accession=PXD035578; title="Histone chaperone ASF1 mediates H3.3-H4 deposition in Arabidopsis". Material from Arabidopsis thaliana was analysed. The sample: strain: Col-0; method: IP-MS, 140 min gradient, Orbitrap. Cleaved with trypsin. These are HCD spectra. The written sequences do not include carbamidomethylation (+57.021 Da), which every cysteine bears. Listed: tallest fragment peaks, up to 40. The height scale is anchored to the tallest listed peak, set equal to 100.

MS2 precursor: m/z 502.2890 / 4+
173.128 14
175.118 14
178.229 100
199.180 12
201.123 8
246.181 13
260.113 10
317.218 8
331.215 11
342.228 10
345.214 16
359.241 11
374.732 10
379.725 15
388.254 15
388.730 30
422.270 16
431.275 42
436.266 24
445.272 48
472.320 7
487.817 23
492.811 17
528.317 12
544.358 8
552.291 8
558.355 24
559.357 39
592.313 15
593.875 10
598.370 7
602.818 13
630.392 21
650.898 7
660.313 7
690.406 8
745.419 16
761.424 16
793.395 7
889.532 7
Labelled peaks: 445.272 [b8++]; 388.730 [b7++]; 558.355 [b10++]; 436.266 [b8-H2O++]; 492.811 [b9-H2O++]; 345.214 [b6++]; 379.725 [b7-H2O++]; 388.254 [y4]; 592.313 [y6]; 246.181 [y2]; 528.317 [y6-CH4SO]; 593.875 [b11++]; 342.228 [b3]; 317.218 [y3]; 889.532 [b8]; 650.898 [b12++]
What it could be:
1. GKRPIHSILIANNGM(+15.99)AAVK	99%
PTMs: oxidation on M15; Chemical formula: C87H152N28O24S; Precursor error: +0.7 ppm; Intensity explained: 39%; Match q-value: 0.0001; Neutral mass: 2005.127 Da; Order not shown by the fragments: G1-R3, P4-H6, G14-M15, V18-K19